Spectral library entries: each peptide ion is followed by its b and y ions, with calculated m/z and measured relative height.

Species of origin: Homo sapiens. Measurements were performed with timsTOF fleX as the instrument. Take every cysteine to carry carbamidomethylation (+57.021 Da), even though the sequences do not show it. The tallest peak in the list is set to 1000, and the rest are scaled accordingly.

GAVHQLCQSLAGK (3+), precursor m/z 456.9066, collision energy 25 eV
475.287 465 [y5]
763.377 1000 [y7]
766.366 78 [b7]
876.461 78 [y8]
894.425 310 [b8]
981.457 504 [b9]
1004.519 163 [y9]

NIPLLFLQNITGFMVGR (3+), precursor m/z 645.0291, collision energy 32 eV
853.477 423 [y15++]
880.471 846 [y8]
939.566 500 [b8]
994.514 827 [y9]
1053.609 500 [b9]
1122.572 1000 [y10]
1235.656 192 [y11]

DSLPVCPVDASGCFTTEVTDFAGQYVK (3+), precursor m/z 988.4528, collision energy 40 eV
803.393 425 [y14++]
868.423 425 [b8]
911.919 221 [y16++]
927.457 336 [y8]
955.435 398 [y17++]
983.450 363 [b9]
990.954 496 [y18++]
1028.505 1000 [y9]
1054.487 336 [b10]
1127.573 336 [y10]
1141.519 248 [b11]
1146.528 620 [y21++]

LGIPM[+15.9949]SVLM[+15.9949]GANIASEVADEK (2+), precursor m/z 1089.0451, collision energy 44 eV
961.484 161 [y9]
974.505 1000 [b9]
1031.526 403 [b10]
1075.527 774 [y10]
1102.563 339 [b11]

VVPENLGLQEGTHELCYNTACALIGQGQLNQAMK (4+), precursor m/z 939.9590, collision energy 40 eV
752.376 512 [b14++]
832.435 988 [y7]
852.432 512 [y16++]
889.456 610 [y8]
1017.515 854 [y9]
1027.486 720 [b18++]
1074.536 1000 [y10]
1078.010 622 [b19++]
1079.573 268 [b10]
1113.528 390 [b20++]
1187.620 598 [y11]

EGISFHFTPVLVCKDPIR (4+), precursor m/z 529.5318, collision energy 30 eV
500.283 1000 [y4]
887.477 891 [y7]
914.459 913 [b16++]
1000.561 913 [y8]
1099.629 217 [y9]

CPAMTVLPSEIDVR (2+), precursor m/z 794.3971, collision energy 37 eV
460.168 453 [b4]
773.368 434 [b7]
815.426 208 [y7]
928.510 1000 [y8]
1027.578 604 [y9]
1128.626 585 [y10]
1199.580 472 [b11]

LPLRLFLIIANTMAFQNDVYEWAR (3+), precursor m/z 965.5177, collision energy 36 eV
699.826 702 [y11++]
853.566 560 [b7]
858.008 381 [b15++]
908.410 583 [y15++]
922.037 607 [b16++]
938.437 524 [y7]
964.952 512 [y16++]
966.650 417 [b8]
979.058 631 [b17++]
1036.572 1000 [b18++]
1052.480 643 [y8]
1078.036 524 [y18++]
1079.734 286 [b9]
1086.106 607 [b19++]
1151.570 619 [y19++]
1167.638 690 [b20++]
1360.717 143 [b23++]